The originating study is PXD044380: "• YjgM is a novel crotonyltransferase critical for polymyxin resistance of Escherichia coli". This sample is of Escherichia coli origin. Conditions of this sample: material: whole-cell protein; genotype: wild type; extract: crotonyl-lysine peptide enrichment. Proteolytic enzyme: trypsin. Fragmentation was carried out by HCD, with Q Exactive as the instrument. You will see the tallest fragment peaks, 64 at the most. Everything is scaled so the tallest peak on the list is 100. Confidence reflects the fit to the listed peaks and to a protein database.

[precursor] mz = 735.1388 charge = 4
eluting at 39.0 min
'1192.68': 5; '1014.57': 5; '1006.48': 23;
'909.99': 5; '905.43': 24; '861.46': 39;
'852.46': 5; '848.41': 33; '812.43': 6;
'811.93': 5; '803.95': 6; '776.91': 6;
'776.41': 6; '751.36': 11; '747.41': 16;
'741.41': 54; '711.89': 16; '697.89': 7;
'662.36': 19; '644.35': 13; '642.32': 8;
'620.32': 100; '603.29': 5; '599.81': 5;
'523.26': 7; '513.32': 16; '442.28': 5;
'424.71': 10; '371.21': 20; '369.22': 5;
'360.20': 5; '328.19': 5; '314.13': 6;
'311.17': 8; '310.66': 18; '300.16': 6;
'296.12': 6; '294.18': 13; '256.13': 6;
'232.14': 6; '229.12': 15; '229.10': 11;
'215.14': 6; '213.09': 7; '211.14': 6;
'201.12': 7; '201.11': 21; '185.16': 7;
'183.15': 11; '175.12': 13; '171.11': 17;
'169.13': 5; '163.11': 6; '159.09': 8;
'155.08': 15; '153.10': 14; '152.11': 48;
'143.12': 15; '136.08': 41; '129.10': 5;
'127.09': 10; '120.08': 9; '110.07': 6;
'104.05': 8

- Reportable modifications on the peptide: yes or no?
  Yes, crotonylation on K11.

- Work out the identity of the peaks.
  {"175.12": "y(1)", "232.14": "y(2)", "360.20": "y(3)", "523.26": "y(4)", "620.32": "y(5)", "310.66": "y(5)^2+", "751.36": "y(6)", "848.41": "y(7)", "424.71": "y(7)^2+", "905.43": "y(8)", "1006.48": "y(9)", "171.11": "b(2)", "300.16": "b(3)", "662.36": "b(11)^2+", "711.89": "b(12)^2+", "747.41": "b(13)^2+", "803.95": "b(14)^2+", "861.46": "b(15)^2+", "909.99": "b(16)^2+", "603.29": "y(5)-17", "599.81": "y(11)-18^2+", "153.10": "b(2)-18", "852.46": "b(15)-18^2+", "143.12": "a(2)", "127.09": "int(GP-28)", "155.08": "int(GP)", "183.15": "int(PL-28)", "201.11": "int(PM-28)", "201.12": "int(LD-28)", "211.14": "int(PL)", "213.09": "int(DP)", "215.14": "int(LT)", "229.10": "int(PM)", "229.12": "int(LD)", "256.13": "int(TGP)", "369.22": "int(PLTG)", "104.05": "imm M", "110.07": "imm H", "136.08": "imm Y"}

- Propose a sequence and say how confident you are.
  VAEETPHLIHK(cr)VALDPLTGPMPYQGR
Reliability: confident, 99%

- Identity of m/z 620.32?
  mz=620.32; ion=y(5); description=the last 5 residues (PYQGR), charge 1+